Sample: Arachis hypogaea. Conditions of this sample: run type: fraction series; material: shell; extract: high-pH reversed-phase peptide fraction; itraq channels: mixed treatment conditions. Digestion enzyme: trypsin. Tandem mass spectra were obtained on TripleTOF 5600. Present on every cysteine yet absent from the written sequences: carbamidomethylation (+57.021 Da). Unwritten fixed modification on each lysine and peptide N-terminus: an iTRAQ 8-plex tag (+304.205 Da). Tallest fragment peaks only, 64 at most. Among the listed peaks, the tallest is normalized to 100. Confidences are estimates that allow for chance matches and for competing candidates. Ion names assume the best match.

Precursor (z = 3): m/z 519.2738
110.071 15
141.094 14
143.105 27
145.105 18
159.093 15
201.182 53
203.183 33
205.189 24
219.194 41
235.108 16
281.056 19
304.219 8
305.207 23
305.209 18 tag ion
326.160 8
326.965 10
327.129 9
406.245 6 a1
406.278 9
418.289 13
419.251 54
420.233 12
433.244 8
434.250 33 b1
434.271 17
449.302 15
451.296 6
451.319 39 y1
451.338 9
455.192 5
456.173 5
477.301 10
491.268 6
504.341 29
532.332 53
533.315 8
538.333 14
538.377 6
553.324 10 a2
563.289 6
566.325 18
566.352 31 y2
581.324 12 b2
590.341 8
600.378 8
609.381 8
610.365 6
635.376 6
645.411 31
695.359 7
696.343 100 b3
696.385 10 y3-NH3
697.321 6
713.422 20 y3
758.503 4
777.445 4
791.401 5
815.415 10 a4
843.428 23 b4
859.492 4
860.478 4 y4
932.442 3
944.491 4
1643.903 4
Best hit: EFDFFDK
Confidence: firm
Modifications: only the fixed ones
Precursor mass error: -11.8 ppm
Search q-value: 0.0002
Measured neutral mass: 1554.800 Da